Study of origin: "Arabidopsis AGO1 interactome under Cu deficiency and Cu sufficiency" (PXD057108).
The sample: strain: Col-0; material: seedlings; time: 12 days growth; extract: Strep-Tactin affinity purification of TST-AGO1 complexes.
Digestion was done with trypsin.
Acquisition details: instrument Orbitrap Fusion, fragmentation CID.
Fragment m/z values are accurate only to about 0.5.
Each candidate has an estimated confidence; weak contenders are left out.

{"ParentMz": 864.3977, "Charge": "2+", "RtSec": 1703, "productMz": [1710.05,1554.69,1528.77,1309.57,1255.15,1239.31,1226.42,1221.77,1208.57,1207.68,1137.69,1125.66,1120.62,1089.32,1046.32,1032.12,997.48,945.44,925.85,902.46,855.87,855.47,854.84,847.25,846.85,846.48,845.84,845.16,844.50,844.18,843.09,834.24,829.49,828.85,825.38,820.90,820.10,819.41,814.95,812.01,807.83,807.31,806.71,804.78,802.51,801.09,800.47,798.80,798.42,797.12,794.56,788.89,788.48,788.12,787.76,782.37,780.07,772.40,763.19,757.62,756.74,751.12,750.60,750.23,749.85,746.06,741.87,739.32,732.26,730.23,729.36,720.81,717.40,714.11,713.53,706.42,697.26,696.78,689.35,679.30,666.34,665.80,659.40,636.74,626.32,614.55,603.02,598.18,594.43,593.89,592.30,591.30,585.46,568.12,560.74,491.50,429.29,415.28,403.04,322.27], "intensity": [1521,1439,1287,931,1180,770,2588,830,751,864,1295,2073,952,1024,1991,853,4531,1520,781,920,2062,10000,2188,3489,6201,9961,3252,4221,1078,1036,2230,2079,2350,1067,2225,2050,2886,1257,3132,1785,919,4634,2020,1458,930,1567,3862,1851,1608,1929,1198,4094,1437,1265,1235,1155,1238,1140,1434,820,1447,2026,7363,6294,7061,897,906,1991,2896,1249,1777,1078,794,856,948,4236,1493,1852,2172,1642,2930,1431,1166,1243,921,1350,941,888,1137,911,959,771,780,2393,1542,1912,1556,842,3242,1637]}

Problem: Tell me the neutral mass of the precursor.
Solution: 1726.781 Da, obtained as 2 × (m/z − 1.00728).

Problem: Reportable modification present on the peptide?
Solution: No.

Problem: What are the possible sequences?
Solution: QATNSTQYQDTSVER
How sure: 99%

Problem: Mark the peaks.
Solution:
p-H2O^2+: 855.47
y8: 997.48
y6: 706.42
y14^2+: 800.47
y3: 403.04
y10: 1226.42
y6-NH3: 689.35
y7: 834.24
y9: 1125.66
y13: 1528.77
b4: 415.28
b6-H2O: 585.46
y5: 591.30

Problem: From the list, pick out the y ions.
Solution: y3, y5, y6, y7, y8, y9, y10, y13 and y14.

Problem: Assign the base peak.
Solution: Peak m/z 855.47 -> p-H2O^2+: the whole peptide after loss of water.

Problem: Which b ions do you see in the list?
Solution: b4.

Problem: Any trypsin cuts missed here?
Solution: None present.